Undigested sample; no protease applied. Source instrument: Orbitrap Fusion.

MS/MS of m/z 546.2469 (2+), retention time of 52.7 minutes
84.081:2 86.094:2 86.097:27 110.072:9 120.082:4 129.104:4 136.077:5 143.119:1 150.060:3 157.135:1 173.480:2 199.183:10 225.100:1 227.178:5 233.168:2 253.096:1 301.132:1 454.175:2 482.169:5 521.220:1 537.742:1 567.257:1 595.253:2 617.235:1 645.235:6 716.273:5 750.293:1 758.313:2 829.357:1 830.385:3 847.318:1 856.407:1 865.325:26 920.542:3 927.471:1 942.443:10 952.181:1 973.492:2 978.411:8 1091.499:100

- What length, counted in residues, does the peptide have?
  Length: 9 residues.

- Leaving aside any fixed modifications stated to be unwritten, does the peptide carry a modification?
  None.

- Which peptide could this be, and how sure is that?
  LLDNDHYAM - near certain, 99%

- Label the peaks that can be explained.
  precursor 1091.499
imm(L/I) 86.097
y7 865.325
a2 199.183
b8 942.443
imm(H) 110.072
y8 978.411
DNDH internal 482.169
b2 227.178
imm(Y) 136.077
y1 150.060
y4 521.220
y6 750.293
precursor-NH3^2+ 537.742
y7-H2O 847.318

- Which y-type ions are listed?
  y1, y4, y6, y7 and y8.

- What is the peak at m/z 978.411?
  What appears at m/z 978.411 is y8, namely the last 8 residues (LDNDHYAM), charge 1+.

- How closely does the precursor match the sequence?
  We calculate m/z 546.2449, so the error is +3.6 ppm.